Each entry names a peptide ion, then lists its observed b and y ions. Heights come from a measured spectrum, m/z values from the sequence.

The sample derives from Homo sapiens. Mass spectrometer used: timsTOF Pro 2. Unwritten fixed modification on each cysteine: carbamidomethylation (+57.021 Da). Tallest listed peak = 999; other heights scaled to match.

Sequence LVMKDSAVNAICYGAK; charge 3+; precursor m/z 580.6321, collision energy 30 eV
213.160 , 241 b2+
275.171 , 109 y3+
344.200 , 554 b3+
356.178 , 365 y6++
438.235 , 365 y4+
472.295 , 445 b4+
598.265 , 999 y5+
674.354 , 80 b6+
698.848 , 190 y13++
711.349 , 292 y6+
745.391 , 335 b7+
782.387 , 474 y7+
844.460 , 357 b8+
896.429 , 510 y8+
995.498 , 335 y9+
1029.540 , 80 b10+
1153.567 , 416 y11+

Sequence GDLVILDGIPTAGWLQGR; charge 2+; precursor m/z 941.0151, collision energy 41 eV
286.140 , 862 b3+
385.208 , 780 b4+
473.283 , 465 y4+
498.292 , 999 b5+
611.376 , 588 b6+
659.362 , 301 y5+
716.384 , 315 y6+
726.403 , 329 b7+
783.425 , 342 b8+
888.469 , 917 y8+
896.509 , 137 b9+
985.521 , 725 y9+
1098.605 , 150 y10+
1155.627 , 150 y11+
1270.654 , 287 y12+
1383.738 , 479 y13+
1496.822 , 643 y14+

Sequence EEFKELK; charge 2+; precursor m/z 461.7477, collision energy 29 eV
259.092 , 108 b2+
260.197 , 126 y2+
389.239 , 234 y3+
517.334 , 774 y4+
534.256 , 243 b4+
663.298 , 252 b5+
664.403 , 999 y5+
776.383 , 90 b6+
793.445 , 261 y6+

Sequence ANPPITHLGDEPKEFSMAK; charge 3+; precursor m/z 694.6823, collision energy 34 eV
380.193 , 172 b4+
436.222 , 896 y4+
469.244 , 982 y8++
493.277 , 413 b5+
533.766 , 620 y9++
583.291 , 190 y5+
676.332 , 172 y12++
712.333 , 637 y6+
744.861 , 413 y13++
795.385 , 655 y14++
900.453 , 999 y16++
901.489 , 413 b9+
937.481 , 362 y8+
948.980 , 999 y17++
1145.559 , 379 b11+
1181.551 , 362 y10+
1238.572 , 172 y11+
1351.656 , 861 y12+

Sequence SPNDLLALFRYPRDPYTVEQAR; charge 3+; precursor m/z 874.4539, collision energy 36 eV
374.215 , 891 y3+
414.162 , 630 b4+
527.246 , 430 b5+
829.936 , 338 b14++
963.489 , 169 y8+
1124.573 , 999 b19++
1224.121 , 154 b21++
1234.617 , 154 y10+

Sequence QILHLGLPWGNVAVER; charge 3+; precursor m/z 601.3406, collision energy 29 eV
474.267 , 500 y4+
492.293 , 839 b4+
514.270 , 999 y9++
605.377 , 420 b5+
687.378 , 260 y6+
744.400 , 480 y7+
1027.532 , 500 y9+

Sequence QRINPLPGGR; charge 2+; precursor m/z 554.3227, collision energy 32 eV
285.167 , 190 b2+
289.162 , 555 y3+
386.215 , 856 y4+
398.251 , 484 b3+
499.299 , 333 y5+
512.294 , 626 b4+
596.352 , 999 y6+
609.347 , 230 b5+
710.394 , 563 y7+
722.431 , 214 b6+
823.478 , 333 y8+
933.526 , 166 b9+

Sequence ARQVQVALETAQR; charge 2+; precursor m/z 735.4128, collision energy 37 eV
356.204 , 180 b3+
475.262 , 999 y4+
604.305 , 315 y5+
682.399 , 346 b6+
717.389 , 75 y6+
788.426 , 240 y7+
887.495 , 203 y8+
995.563 , 338 b9+
1015.553 , 270 y9+
1096.611 , 90 b10+
1167.648 , 90 b11+
1295.707 , 188 b12+

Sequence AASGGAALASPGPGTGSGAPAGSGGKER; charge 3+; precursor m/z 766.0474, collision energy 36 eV
344.156 , 839 b5+
415.194 , 801 b6+
429.725 , 777 y9++
432.257 , 284 y3+
486.231 , 542 b7+
546.299 , 160 y5+
565.781 , 913 y13++
599.315 , 358 b8+
616.305 , 296 y14++
670.352 , 555 b9+
690.353 , 542 y7+
693.342 , 308 y16++
721.853 , 691 y17++
757.384 , 740 b10+
761.390 , 284 y8+
770.379 , 999 y18++
813.895 , 987 y19++
849.414 , 259 y20++
858.443 , 974 y9+
905.956 , 876 y21++
911.458 , 259 b12+
941.474 , 666 y22++
976.993 , 321 y23++
986.501 , 123 y11+
996.990 , 308 b26++
1005.504 , 333 y24++
1073.533 , 123 y12+
1077.530 , 777 y26++
1130.555 , 136 y13+
1288.624 , 284 y15+
1385.677 , 136 y16+
1438.692 , 333 b19+

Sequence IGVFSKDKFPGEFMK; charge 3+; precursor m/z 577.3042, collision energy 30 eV
270.181 , 487 b3+
306.147 , 282 y5++
354.673 , 640 y6++
425.222 , 781 y3+
554.264 , 128 y4+
560.313 , 371 b10++
611.286 , 602 y5+
613.816 , 141 y10++
653.346 , 384 b12++
657.332 , 461 y11++
708.339 , 743 y6+
726.880 , 333 b13++
730.866 , 333 y12++
808.911 , 999 y14++
855.407 , 128 y7+
1022.567 , 320 b9+
1098.529 , 845 y9+
1226.624 , 128 y10+

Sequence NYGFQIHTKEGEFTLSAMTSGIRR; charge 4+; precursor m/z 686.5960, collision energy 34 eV
335.135 , 236 b3+
482.203 , 269 b4+
489.761 , 655 y9++
501.326 , 107 y4+
546.303 , 817 y10++
596.827 , 365 y11++
610.262 , 118 b5+
670.361 , 107 y12++
689.405 , 247 y6+
827.914 , 258 y15++
891.483 , 236 y8+
891.962 , 118 y16++
1011.015 , 290 y18++
1067.557 , 279 y19++
1091.599 , 999 y10+
1192.647 , 698 y11+
1525.779 , 118 y14+

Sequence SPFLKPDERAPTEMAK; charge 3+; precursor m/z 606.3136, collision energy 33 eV
332.160 , 999 b3+
393.213 , 190 b7++
445.245 , 323 b4+
516.761 , 590 y9++
574.274 , 219 y10++
622.801 , 837 y11++
670.354 , 285 b12++
676.333 , 105 y6+
686.848 , 476 y12++
734.875 , 285 b13++
743.390 , 390 y13++
800.395 , 200 b14++
903.472 , 238 y8+
914.462 , 95 b8+
1032.514 , 323 y9+
1070.563 , 95 b9+
1244.594 , 219 y11+
1372.689 , 95 y12+